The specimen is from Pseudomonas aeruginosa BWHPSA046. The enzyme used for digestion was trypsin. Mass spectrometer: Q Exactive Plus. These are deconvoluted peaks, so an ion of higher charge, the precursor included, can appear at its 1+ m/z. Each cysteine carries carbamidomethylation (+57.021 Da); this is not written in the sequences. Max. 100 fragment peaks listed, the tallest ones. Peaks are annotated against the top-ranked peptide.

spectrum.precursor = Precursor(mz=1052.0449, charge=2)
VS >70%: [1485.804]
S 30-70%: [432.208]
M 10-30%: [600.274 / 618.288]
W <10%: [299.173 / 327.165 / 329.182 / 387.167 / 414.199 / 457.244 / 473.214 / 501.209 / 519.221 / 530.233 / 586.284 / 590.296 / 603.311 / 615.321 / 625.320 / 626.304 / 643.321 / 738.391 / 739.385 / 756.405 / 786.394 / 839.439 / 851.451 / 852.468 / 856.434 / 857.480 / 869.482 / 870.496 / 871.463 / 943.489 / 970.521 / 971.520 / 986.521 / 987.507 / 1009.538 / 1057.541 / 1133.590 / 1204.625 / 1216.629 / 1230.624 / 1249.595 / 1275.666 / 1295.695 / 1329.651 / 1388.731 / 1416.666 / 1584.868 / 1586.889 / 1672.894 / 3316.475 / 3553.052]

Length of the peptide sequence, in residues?
Residue count: 19.

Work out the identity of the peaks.
int. GIQ (299.173), b3-H2O (387.167), b4-H2O (501.209), b4 (519.221), b5-H2O (600.274), b5 (618.288), y8 (857.480), y9 (986.521), y10 (1133.590), y11 (1204.625), y12 (1275.666), y13 (1388.731), y14 (1485.804), y15 (1584.868)

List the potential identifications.
EQFNVPIAAFEGIQEALAR
Reliability: confident, 99%

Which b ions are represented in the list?
b4 and b5.

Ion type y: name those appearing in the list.
y8, y9, y10, y11, y12, y13, y14 and y15.

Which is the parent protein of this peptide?
Acyl-coenzyme A dehydrogenase (fadE, A0A069QBH9), residues 404 to 422 (other genes whose proteins hold it: 4).

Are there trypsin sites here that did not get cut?
Zero missed sites.